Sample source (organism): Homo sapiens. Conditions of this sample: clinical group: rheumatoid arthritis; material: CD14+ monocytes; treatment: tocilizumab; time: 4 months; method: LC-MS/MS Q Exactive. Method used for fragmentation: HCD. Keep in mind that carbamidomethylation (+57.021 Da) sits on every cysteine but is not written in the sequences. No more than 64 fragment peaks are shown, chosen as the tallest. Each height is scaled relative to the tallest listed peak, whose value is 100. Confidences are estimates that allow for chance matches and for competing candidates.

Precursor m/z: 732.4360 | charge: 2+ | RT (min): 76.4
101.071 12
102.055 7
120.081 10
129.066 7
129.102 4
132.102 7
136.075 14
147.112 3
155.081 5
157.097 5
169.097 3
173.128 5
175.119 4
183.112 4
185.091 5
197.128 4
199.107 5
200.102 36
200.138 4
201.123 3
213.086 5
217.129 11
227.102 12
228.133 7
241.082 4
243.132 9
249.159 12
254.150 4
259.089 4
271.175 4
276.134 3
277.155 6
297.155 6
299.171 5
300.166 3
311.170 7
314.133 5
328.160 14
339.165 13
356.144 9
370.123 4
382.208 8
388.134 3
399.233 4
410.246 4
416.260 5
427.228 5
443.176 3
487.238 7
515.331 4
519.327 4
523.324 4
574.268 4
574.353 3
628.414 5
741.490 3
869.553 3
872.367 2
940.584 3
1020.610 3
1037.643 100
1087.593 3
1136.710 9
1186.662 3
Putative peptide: GAAQVPAQLLVGALR
Confidence in the match: very high, 99%
Alternatives: none close
PTMs: none; Formula: C65H114N20O18; Calculated monoisotopic mass: 1462.8620 Da; Error: -3.1 ppm; Matched intensity: 56%; Organism: Homo sapiens
Interpreted peaks:
| m/z | ion |
|---|---|
| 101.071 | a2 |
| 129.066 | b2 |
| 129.102 | internal-VG-CO |
| 157.097 | internal-VG |
| 169.097 | internal-PA |
| 175.119 | y1 |
| 197.128 | internal-VP |
| 200.102 | b3 |
| 200.138 | internal-QV-CO |
| 228.133 | internal-QV |
| 271.175 | y2-NH3 |
| 297.155 | internal-PAQ |
| 299.171 | internal-AQV |
| 300.166 | a4 |
| 328.160 | b4 |
| 399.233 | y4-NH3 |
| 416.260 | y4 |
| 427.228 | b5 |
| 515.331 | y5 |
| 519.327 | y10++ |
| 523.324 | internal-PAQLL |
| 628.414 | y6 |
| 741.490 | y7 |
| 869.553 | y8 |
| 940.584 | y9 |
| 1020.610 | y10-NH3 |
| 1037.643 | y10 |
| 1136.710 | y11 |